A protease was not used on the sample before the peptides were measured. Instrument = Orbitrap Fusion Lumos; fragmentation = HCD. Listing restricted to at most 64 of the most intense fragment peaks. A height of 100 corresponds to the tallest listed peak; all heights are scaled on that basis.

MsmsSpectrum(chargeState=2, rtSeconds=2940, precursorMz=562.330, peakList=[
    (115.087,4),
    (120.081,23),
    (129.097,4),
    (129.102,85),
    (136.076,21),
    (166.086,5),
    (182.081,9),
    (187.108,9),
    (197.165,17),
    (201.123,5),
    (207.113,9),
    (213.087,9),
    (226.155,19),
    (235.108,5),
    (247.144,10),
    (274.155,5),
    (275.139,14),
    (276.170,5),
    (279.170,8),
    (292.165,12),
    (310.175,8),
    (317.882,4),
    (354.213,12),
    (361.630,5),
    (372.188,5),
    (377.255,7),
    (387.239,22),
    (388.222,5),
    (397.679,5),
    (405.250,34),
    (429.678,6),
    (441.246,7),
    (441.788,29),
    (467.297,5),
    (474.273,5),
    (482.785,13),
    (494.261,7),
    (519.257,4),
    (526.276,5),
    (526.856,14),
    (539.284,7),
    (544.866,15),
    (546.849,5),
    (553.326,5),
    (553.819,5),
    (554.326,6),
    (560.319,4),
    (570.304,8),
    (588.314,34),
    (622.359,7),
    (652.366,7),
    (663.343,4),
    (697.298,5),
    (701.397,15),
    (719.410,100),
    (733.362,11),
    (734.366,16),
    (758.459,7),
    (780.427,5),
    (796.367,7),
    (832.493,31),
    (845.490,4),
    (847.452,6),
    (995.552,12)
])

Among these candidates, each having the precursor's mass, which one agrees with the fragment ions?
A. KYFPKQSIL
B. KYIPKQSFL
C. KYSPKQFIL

Option B, KYIPKQSFL. Matching b and y ions: 3 for A, 10 for B and 3 for C.

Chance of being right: 99%
Fragment matches: 279.170 [y2]; 494.261 [y4]; 622.359 [y5]; 719.410 [y6]; 832.493 [y7]; 995.552 [y8]; 292.165 [b2]; 405.250 [b3]; 758.459 [b6]; 845.490 [b7]; 701.397 [y6-H2O]; 274.155 [b2-H2O]; 275.139 [b2-NH3]; 387.239 [b3-H2O]; 388.222 [b3-NH3]; 377.255 [a3]; 553.326 [precursor-H2O++]; 553.819 [precursor-NH3++]; 207.113 [int(SF-CO)]; 226.155 [int(PK)]; 235.108 [int(SF)]; 354.213 [int(PKQ)]; 441.246 [int(PKQS)]; 467.297 [int(IPKQ)]; 588.314 [int(PKQSF)]; 120.081 [immonium F]; 136.076 [immonium Y]; 554.326 [precursor-NH3++ M+1]